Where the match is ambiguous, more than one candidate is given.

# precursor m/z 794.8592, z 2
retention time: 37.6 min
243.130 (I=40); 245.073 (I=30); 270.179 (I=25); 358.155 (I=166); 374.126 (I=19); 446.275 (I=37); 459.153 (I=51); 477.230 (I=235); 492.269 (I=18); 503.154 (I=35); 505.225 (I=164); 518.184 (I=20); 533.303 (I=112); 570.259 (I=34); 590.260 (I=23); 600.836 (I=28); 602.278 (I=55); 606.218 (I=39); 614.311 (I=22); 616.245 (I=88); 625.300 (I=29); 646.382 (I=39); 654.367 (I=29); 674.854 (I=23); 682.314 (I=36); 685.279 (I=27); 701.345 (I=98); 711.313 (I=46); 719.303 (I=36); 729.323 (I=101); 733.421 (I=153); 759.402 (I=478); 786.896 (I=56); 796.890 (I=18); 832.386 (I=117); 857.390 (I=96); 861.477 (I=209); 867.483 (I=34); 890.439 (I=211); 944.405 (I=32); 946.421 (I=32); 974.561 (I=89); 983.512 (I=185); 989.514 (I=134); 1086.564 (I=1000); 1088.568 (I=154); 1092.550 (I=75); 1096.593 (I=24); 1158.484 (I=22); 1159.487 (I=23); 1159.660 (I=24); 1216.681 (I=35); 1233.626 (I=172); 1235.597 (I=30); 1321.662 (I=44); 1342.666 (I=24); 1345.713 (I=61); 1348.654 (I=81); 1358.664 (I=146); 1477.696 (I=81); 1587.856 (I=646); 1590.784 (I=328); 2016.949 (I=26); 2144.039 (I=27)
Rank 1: DDPMFPEDVLTPGR, high, 90%
Chemical formula: C69H105N17O24S
Theoretical neutral mass: 1587.7239 Da
Precursor mass error: -12.6 ppm
Explained intensity: 7%
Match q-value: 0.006
Protein's organism: Periconia digitata
Explained peaks:
983.512	y9
492.269	y9 2+
1358.664	y12
459.153	b4
606.218	b5
1159.487	b10
Likely co-fragmented peptide: DEEELLQSLSGTIR (2+), giving b2 245.073, y5 533.303, b5 616.245, y6 646.382, b6 729.323, y7 733.421, y8 861.477, y9 974.561, y11 1216.681

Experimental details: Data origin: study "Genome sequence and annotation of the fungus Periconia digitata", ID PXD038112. Sample origin: Periconia digitata. Experimental condition: strain: Y3 (CNCM I-4278); material: mycelium. The protein sample was treated with trypsin for digestion. Tandem mass spectra were obtained on timsTOF Pro.